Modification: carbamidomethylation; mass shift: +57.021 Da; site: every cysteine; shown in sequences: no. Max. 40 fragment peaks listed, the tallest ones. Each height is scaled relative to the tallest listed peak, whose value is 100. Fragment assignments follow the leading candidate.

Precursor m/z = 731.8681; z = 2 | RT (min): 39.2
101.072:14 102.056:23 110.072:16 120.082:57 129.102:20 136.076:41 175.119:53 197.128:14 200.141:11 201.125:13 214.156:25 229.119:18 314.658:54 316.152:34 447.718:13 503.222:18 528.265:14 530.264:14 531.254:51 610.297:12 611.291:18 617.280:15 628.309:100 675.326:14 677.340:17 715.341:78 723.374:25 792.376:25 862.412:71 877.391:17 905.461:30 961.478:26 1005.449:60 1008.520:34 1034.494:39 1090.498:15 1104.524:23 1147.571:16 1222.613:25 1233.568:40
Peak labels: 175.119 -> y1, 677.340 -> y5, 792.376 -> y6, 905.461 -> y7, 1034.494 -> y8, 1147.571 -> y9, 316.152 -> b3, 101.072 -> immonium Q, 102.056 -> immonium E
Potential peptides:
* SDLLELDCQLTR, 0.98
Elemental formula: C60H103N17O23S
Matched intensity: 21%
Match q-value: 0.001
Protein match: Lysophospholipase D GDPD3 (GDPD3, Q7L5L3)
Neutral mass: 1461.722 Da
Looks chimeric with: YGGLHFSDQVEVFSPPGSDR, charge 3, m/z 732.02; its peaks: 531.254 -> y5, 628.309 -> y6, 675.326 -> b6, 715.341 -> y7, 862.412 -> y8, 877.391 -> b8, 961.478 -> y9, 1005.449 -> b9

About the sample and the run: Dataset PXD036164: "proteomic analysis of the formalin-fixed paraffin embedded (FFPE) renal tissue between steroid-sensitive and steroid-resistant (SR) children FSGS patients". This sample is of Homo sapiens origin. Conditions of this sample: material: kidney biopsy, formalin-fixed paraffin-embedded; clinical group: focal segmental glomerulosclerosis (children). The enzyme used for digestion was trypsin. The peptide ions were fragmented by HCD; the mass spectrometer was Q Exactive HF.